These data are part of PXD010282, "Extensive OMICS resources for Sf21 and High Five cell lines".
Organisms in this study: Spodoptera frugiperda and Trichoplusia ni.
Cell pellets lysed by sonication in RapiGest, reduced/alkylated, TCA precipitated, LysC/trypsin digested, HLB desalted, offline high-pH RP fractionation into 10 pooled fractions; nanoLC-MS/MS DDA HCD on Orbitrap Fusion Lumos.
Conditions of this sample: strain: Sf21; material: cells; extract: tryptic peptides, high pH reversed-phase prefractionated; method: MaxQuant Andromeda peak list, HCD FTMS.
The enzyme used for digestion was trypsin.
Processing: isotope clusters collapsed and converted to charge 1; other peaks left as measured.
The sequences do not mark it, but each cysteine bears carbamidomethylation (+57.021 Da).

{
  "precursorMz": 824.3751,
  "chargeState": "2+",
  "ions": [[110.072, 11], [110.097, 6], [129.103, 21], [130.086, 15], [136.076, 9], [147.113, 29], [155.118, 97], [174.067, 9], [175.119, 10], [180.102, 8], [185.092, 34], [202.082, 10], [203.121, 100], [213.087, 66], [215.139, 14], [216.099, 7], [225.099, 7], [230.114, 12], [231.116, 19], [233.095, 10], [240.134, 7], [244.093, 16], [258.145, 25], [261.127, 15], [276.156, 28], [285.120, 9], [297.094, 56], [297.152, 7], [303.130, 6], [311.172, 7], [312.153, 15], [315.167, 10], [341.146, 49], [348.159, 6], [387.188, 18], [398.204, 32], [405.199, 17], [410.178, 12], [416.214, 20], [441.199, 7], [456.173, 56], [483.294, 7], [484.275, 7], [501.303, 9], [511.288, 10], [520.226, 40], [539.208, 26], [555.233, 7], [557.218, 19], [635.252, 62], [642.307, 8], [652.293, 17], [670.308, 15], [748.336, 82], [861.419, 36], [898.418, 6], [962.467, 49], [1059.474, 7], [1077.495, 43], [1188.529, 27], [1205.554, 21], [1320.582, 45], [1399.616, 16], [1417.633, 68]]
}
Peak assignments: 147.113 -> y(1)+, 276.156 -> y(2)+, 405.199 -> y(3)+, 520.226 -> y(4)+, 635.252 -> y(5)+, 748.336 -> y(6)+, 861.419 -> y(7)+, 962.467 -> y(8)+, 1077.495 -> y(9)+, 1205.554 -> y(10)+, 1320.582 -> y(11)+, 1417.633 -> y(12)+, 231.116 -> b(2)+, 129.103 -> y(1)-H2O+, 130.086 -> y(1)-NH3+, 258.145 -> y(2)-H2O+, 387.188 -> y(3)-H2O+, 1188.529 -> y(10)-NH3+, 1399.616 -> y(12)-H2O+, 203.121 -> a(2)+, 185.092 -> int(PD-CO), 213.087 -> int(PD), 215.139 -> int(TI), 216.099 -> int(DQ-CO), 244.093 -> int(DQ), 341.146 -> int(PDQ), 456.173 -> int(PDQD), 557.218 -> int(PDQDT), 670.308 -> int(PDQDTI)
Assignment: VMPDQDTIIDDEEK
Est. probability: 99%
Modifications: none | Formula: C68H110N16O29S | Calculated monoisotopic mass: 1646.7345 Da | Precursor error: +0.7 ppm | Backbone bonds with an ion: 12 of 13 | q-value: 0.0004 | Neutral mass: 1646.736 Da | Order taken from the database: V1-M2